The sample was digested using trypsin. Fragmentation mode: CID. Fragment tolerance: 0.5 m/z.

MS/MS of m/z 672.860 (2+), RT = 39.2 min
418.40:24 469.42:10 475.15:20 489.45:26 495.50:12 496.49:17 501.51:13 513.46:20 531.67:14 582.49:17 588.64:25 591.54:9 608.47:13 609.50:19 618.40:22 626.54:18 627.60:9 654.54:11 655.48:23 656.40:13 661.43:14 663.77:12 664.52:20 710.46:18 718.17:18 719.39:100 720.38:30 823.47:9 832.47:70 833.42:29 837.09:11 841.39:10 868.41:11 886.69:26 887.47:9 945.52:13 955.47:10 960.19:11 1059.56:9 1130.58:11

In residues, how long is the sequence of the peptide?
A total of 13 residues.

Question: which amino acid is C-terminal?
R, that is, arginine.

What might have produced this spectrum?
LTANLITEAGADR
Confidence in the match: very high
Other possibilities: none close

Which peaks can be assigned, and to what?
418.40 = y4, 489.45 = y5 +A, 618.40 = y6 +E, 719.39 = y7 +T, 832.47 = y8 +I, 945.52 = y9 +L, 1059.56 = y10 +N, 1130.58 = y11 +A, 513.46 = b5, 626.54 = b6 +I, 495.50 = b5-H2O, 496.49 = b5-NH3, 608.47 = b6-H2O, 609.50 = b6-NH3, 710.46 = b7-NH3, 627.60 = b6 iso1, 720.38 = y7 iso1, 833.42 = y8 iso1

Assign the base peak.
The peak at m/z 719.39 belongs to y7, i.e. the last 7 residues (TEAGADR), charge 1+.

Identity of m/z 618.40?
At m/z 618.40 the ion is y6, which denotes the last 6 residues (EAGADR), charge 1+.